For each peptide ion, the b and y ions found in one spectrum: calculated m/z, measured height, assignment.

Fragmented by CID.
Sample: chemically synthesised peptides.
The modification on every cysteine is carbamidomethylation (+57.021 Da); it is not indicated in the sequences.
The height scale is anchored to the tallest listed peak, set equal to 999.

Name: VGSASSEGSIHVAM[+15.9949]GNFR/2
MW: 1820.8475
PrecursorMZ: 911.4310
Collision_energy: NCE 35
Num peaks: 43
315.166 11 b4+
322.187 31 y2+
402.198 16 b5+
436.230 43 y3+
489.230 8 b6+
493.252 210 y4+
556.273 5 b12++
574.287 14 y10++
591.791 5 b13++
602.798 28 y11++
618.273 42 b7+
640.287 188 y5+
665.309 11 b14++
667.320 32 y12++
675.294 28 b8+
693.820 28 b15++
711.324 968 y6+
750.841 8 b16++
754.352 193 y14++
762.326 29 b9+
789.870 62 y15++
810.393 452 y7+
824.375 54 b17++
833.386 188 y16++
861.897 186 y17++
875.411 104 b10+
947.452 999 y8+
1012.469 526 b11+
1060.536 231 y9+
1111.538 848 b12+
1147.568 142 y10+
1182.575 257 b13+
1204.589 514 y11+
1329.610 121 b14+
1333.632 122 y12+
1386.632 17 b15+
1420.664 86 y13+
1500.675 42 b16+
1507.696 54 y14+
1578.733 6 y15+
1647.743 44 b17+
1665.765 8 y16+
1722.786 1 y17+

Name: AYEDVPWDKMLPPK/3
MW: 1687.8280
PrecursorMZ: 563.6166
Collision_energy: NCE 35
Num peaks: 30
171.113 1 y3++
235.108 96 b2+
244.166 8 y2+
293.175 3 y5++
341.218 25 y3+
357.223 6 y6++
364.150 17 b3+
454.302 7 y4+
479.177 13 b4+
507.776 8 y8++
552.753 8 b9++
556.302 54 y9++
578.246 16 b5+
585.343 4 y5+
605.836 87 y10++
618.274 3 b10++
663.350 206 y11++
674.816 8 b11++
675.298 7 b6+
713.438 5 y6+
723.342 48 b12++
727.871 999 y12++
809.403 39 y13++
828.465 1 y7+
861.378 1 b7+
976.405 2 b8+
1014.544 1 y8+
1104.500 1 b9+
1111.597 1 y9+
1235.540 3 b10+

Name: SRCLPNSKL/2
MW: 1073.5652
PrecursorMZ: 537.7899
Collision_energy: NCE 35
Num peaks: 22
231.140 1 y4++
244.140 32 b2+
259.131 2 b4++
260.197 92 y2+
307.658 17 b5++
336.208 1 y6++
347.229 66 y3+
364.679 11 b6++
404.171 60 b3+
408.195 42 b7++
416.223 2 y7++
461.272 17 y4+
472.243 162 b8++
494.274 7 y8++
517.255 999 b4+
558.325 204 y5+
614.308 51 b5+
671.409 20 y6+
728.351 444 b6+
815.383 587 b7+
831.439 33 y7+
943.478 46 b8+